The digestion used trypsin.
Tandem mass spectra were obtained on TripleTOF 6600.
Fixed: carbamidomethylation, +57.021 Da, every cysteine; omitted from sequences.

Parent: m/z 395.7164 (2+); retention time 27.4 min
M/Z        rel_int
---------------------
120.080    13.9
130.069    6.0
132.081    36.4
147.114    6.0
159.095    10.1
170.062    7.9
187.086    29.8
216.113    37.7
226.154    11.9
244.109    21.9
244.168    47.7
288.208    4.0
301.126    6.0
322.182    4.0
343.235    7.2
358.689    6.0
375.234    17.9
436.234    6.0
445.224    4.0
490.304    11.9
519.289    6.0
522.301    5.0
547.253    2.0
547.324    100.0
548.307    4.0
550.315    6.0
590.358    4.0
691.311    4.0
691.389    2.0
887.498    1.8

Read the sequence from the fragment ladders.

Taking the precursor at m/z 395.7164 with its charge of 2+, we get a neutral mass of 789.418 Da.

y-ion series, C-terminus onward, starting at 19.018 (water plus a proton):
y1 147.114: +128.096 = K
y2 244.168: +97.054 = P
y3 343.235: +99.067 = V
y4 490.304: +147.069 = F
y5 547.324: +57.020 = G
Delta mass, final y ion to intact peptide (MH+): 243.10 = a gap, perhaps D + Q, or E + N, or G + W

b series from the N-terminal end, starting value H+ (1.007):
b2 244.109: +243.102 = a gap, perhaps D + Q, or E + N, or G + W
b3 301.126: +57.017 = G

What the steps support is [gap 243.102]GFVPK; they leave the rest open.

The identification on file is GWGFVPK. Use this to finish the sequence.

GW accounts for the 243.102 gap (calc. 243.101).
Whole peptide: calculated 789.417 Da, measured 789.418.

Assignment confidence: confident
Assignments: 120.080 F immonium; 147.114 y1; 159.095 W immonium; 216.113 a2; 226.154 y2-H2O; 244.109 b2; 244.168 y2; 301.126 b3; 343.235 y3; 358.689 y6-NH3^2; 490.304 y4; 547.324 y5